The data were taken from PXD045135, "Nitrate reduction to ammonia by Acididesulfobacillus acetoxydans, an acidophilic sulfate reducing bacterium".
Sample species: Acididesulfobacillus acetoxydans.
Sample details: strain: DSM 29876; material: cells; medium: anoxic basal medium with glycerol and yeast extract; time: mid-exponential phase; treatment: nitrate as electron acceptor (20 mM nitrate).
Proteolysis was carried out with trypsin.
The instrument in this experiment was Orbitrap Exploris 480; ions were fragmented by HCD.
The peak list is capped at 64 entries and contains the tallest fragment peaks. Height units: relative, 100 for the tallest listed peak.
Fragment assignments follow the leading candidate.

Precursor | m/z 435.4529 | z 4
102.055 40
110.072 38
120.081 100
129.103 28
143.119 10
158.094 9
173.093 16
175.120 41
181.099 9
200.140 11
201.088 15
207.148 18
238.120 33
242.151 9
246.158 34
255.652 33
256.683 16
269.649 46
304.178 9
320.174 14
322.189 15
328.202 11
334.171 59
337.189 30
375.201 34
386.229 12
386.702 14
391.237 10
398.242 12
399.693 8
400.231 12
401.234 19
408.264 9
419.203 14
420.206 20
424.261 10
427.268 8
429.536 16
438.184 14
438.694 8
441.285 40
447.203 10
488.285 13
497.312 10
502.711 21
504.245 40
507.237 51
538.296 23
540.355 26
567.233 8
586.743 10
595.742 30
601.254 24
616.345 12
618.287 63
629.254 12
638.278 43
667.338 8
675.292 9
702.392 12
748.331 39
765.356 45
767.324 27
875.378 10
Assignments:
mz,ion
175.120,y1 +R
322.189,y2 +F
201.088,b2 +AE
675.292,b6
875.378,b8 +AE
438.184,b8^2+
502.711,b9^2+ +E
567.233,b10^2+ +E
595.742,b11^2+ +G
158.094,y1-NH3
304.178,y2-H2O
419.203,y3-NH3
586.743,b11-H2O^2+
173.093,a2
102.055,Imm-E
110.072,Imm-H
120.081,Imm-F
Likeliest peptide: AEEAHHAEEEGINFR (secure)
Elemental formula: C73H107N23O27
Precursor mass error: +6.8 ppm
Share of listed intensity explained: 28%
Bonds covered: 8 of 14
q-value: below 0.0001
Source protein: Ferredoxin-NADP+ reductase (DEACI_2509, A0A8S0VXP4)
Residues: 322-336
Organism: Acididesulfobacillus acetoxydans
Probable co-eluting peptide: AKQIVFNEEAR (3+), giving b2 200.140, y2 246.158, b3 328.202, y3 375.201, b4 441.285, y4 504.245, b5 540.355, y5 618.287, y6 765.356